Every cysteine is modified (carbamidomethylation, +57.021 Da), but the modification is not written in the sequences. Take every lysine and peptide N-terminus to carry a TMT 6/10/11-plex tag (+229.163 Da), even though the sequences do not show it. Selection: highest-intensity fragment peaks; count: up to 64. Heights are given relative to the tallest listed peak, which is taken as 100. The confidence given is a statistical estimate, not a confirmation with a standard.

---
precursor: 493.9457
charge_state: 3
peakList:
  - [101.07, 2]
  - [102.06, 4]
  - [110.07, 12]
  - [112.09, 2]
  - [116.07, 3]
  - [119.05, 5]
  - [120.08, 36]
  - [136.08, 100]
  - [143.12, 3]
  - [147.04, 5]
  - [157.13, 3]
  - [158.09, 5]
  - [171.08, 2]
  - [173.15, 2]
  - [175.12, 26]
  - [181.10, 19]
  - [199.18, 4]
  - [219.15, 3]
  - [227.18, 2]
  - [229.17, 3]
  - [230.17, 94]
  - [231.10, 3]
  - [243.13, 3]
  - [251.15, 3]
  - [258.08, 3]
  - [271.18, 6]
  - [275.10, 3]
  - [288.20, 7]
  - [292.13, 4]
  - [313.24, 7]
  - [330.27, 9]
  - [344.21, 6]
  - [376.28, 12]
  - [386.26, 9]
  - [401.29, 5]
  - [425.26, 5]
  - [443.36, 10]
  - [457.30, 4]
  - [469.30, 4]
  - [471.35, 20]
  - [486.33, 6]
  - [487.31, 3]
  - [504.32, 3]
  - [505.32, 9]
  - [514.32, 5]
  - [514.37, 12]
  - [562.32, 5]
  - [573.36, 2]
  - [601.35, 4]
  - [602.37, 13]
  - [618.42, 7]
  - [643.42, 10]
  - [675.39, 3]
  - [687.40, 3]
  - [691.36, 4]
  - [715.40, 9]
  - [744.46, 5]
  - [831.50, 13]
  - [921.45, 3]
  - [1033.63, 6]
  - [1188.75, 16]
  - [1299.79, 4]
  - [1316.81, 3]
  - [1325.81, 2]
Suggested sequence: NIGSNYPEK
Estimated confidence: 0.99
Modified residues: only the fixed ones | Formula: C60[13C]8H108N14[15N]2O20 | Error: +1.2 ppm | Bonds covered: 8 of 8 | From protein: E3 ubiquitin-protein ligase RBBP6 (RBBP6, Q7Z6E9) | Organism: Homo sapiens | Precursor neutral mass: 1478.815 Da
Fragment matches:
102.06	Imm-E
136.08	Imm-Y
230.17	cleaved tag
344.21	b1
376.28	y1
457.30	b2
486.33	a3
487.31	y2-H2O
505.32	y2
514.32	b3
573.36	a4
601.35	b4
602.37	y3
687.40	a5
715.40	b5

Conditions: The specimen is from Homo sapiens. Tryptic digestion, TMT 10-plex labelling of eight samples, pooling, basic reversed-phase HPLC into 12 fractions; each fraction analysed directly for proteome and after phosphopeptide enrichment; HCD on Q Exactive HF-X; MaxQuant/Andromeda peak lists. Experimental condition: strain: iPSC line with NKX2-1 GFP and SFTPC tdTomato reporters; material: iPSC-derived alveolar epithelial type 2 cells; genotype: doxycycline-inducible KRAS G12D in AAVS1; extract: whole proteome; tmt mix: doxycycline vs vehicle. Digestion of the proteins employed trypsin. Spectrometer: Q Exactive HF-X. Processing: isotope clusters collapsed and converted to charge 1; other peaks left as measured.